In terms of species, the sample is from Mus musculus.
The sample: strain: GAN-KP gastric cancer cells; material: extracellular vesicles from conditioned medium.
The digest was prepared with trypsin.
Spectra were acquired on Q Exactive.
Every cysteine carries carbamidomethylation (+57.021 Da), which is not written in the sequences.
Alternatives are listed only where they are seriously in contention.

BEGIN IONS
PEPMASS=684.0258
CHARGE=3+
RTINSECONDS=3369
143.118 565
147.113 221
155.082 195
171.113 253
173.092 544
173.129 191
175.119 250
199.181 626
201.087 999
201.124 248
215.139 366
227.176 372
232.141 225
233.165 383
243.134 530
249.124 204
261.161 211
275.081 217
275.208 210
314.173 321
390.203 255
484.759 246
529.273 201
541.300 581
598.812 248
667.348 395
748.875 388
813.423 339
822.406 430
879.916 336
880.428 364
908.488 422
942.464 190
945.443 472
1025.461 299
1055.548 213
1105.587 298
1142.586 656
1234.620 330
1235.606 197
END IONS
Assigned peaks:
* 147.113 = y1
* 275.208 = y2
* 1105.587 = y9
* 1234.620 = y10
* 201.087 = b2
* 314.173 = b3
* 1142.586 = b10-H2O
* 173.092 = a2
* 390.203 = internal LEF
Potential peptides: {"AELLEFLESQQENMIKK": "high, 90%"}
PTMs: none; Elemental formula: C90H148N22O30S; Precursor mass error: +5.0 ppm; Cleavages seen: 6 of 16; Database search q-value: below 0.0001; From protein: DnaJ heat shock protein family (Hsp40) member C13 (Dnajc13, D4AFX7); Protein positions: 1655-1671; Organism: Mus musculus; Order not fixed by the main ion series: A1-E2, L4-L7, S9-I15